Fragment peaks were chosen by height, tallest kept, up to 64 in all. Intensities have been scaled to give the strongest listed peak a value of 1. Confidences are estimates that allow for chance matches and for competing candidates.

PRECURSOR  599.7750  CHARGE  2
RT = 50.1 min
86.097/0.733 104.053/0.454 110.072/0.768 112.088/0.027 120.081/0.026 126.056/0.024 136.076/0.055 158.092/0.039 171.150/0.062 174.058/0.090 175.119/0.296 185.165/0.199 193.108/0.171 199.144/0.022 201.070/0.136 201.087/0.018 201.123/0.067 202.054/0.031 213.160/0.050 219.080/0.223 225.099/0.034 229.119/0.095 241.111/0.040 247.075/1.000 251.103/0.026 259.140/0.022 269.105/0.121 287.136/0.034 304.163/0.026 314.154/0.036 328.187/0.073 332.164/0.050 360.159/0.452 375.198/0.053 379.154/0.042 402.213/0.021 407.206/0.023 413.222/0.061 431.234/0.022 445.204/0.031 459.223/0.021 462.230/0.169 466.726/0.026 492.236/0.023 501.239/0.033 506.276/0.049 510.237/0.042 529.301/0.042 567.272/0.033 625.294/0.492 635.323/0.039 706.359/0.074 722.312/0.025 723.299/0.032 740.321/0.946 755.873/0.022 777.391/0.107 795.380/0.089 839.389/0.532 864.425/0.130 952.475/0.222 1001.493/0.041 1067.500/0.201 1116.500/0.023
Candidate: MDLVDYSAER
Match probability: 99%
Modified residues: none
Molecular formula: C50H79N13O19S
Error: +1.5 ppm
Intensity explained: 73%
Protein match: Multifunctional fusion protein (cysC, A1BAB6)
Protein positions: 175-184
Organism: Paracoccus denitrificans
Neutral mass: 1197.535 Da
Assignments:
86.097/0.733 [immonium L/I] 104.053/0.454 [immonium M] 110.072/0.768 [?] 112.088/0.027 [immonium R-NH3] 120.081/0.026 [?] 126.056/0.024 [?] 136.076/0.055 [immonium Y] 158.092/0.039 [y1-NH3] 171.150/0.062 [?] 174.058/0.090 [?] 175.119/0.296 [y1] 185.165/0.199 [internal LV-CO] 193.108/0.171 [?] 199.144/0.022 [?] 201.070/0.136 [?] 201.087/0.018 [internal AE] 201.123/0.067 [internal DL-CO] 202.054/0.031 [?] 213.160/0.050 [internal LV] 219.080/0.223 [a2] 225.099/0.034 [?] 229.119/0.095 [internal DL] 241.111/0.040 [?] 247.075/1.000 [b2] 251.103/0.026 [internal YS] 259.140/0.022 [?] 269.105/0.121 [?] 287.136/0.034 [y2-NH3] 304.163/0.026 [y2] 314.154/0.036 [?] 328.187/0.073 [internal DLV] 332.164/0.050 [a3] 360.159/0.452 [b3] 375.198/0.053 [y3] 379.154/0.042 [?] 402.213/0.021 [?] 407.206/0.023 [?] 413.222/0.061 [?] 431.234/0.022 [a4] 445.204/0.031 [y4-NH3] 459.223/0.021 [b4] 462.230/0.169 [y4] 466.726/0.026 [?] 492.236/0.023 [?] 501.239/0.033 [?] 506.276/0.049 [?] 510.237/0.042 [?] 529.301/0.042 [?] 567.272/0.033 [?] 625.294/0.492 [y5] 635.323/0.039 [?] 706.359/0.074 [?] 722.312/0.025 [y6-H2O] 723.299/0.032 [y6-NH3] 740.321/0.946 [y6] 755.873/0.022 [?] 777.391/0.107 [?] 795.380/0.089 [?] 839.389/0.532 [y7] 864.425/0.130 [?] 952.475/0.222 [y8] 1001.493/0.041 [?] 1067.500/0.201 [y9] 1116.500/0.023 [?]
Apparently also in the isolation window: HMQGLLDHSAAEVMTR/3 at m/z 599.29, with b2 = 269.105, y3 = 407.206, y4 = 506.276, b5 = 567.272, y5 = 635.323, y6 = 706.359, y7 = 777.391, b7 = 795.380, y8 = 864.425

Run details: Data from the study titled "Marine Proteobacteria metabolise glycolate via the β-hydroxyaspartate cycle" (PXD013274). The sample was obtained from Paracoccus denitrificans PD1222. Recorded for this sample: strain: PD1222; material: cells; time: mid-exponential phase; extract: SDS lysate, tryptic peptides (SP3). Peptides were generated by digestion with trypsin. Measured on Q Exactive.